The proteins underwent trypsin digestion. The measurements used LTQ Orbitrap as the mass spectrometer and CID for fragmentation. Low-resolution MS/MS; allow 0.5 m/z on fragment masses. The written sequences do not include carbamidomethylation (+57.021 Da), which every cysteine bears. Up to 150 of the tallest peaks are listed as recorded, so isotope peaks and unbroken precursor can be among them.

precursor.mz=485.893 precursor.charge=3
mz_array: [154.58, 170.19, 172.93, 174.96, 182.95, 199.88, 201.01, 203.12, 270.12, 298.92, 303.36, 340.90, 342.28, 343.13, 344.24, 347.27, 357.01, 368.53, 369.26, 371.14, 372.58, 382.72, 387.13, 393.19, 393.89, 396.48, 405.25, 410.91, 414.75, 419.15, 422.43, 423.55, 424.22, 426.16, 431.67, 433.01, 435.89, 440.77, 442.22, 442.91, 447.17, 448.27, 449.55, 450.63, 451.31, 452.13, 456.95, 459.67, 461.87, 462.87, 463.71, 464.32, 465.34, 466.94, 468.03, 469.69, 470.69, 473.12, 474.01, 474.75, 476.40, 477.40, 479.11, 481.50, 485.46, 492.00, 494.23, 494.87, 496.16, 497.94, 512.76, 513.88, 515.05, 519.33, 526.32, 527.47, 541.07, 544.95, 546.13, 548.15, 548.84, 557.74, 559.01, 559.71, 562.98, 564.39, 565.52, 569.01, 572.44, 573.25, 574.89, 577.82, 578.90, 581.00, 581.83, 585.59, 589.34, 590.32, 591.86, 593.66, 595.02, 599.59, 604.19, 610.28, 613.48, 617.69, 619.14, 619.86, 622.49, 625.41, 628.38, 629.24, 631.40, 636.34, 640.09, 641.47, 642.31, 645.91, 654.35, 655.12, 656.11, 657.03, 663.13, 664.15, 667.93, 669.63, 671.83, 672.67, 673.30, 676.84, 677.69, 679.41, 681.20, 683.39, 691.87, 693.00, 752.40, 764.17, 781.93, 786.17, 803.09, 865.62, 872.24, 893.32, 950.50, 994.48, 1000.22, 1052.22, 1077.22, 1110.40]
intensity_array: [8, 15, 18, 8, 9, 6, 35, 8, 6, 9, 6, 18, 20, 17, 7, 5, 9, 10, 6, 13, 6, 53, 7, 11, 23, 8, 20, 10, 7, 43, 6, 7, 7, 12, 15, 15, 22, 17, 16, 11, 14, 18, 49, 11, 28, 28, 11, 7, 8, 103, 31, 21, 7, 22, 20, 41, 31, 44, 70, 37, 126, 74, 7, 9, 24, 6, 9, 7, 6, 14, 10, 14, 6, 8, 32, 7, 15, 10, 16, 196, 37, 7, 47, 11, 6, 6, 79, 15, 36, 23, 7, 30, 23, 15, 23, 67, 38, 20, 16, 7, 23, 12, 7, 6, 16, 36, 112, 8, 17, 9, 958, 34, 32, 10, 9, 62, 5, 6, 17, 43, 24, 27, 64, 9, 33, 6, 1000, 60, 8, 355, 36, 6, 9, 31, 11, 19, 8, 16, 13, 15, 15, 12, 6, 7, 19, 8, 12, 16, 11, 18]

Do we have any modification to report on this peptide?
No.

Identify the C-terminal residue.
Lysine (K)

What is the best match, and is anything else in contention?
LSCTTESSADKEK
Probability: 99%

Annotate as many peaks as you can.
- y7(2+), 382.72
- y10(2+), 548.15
- y11(2+), 628.38
- y12(2+), 671.83
- b2, 201.01
- y11-18(2+), 619.14

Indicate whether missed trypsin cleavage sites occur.
1 altogether: after K11.

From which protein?
Alpha-L-rhamnosidase-like protein (C8U37_11081, A0A2T5IK02), residues 169 to 181.

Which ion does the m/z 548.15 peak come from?
What appears at m/z 548.15 is y10(2+), namely the last 10 residues (TTESSADKEK), charge 2+.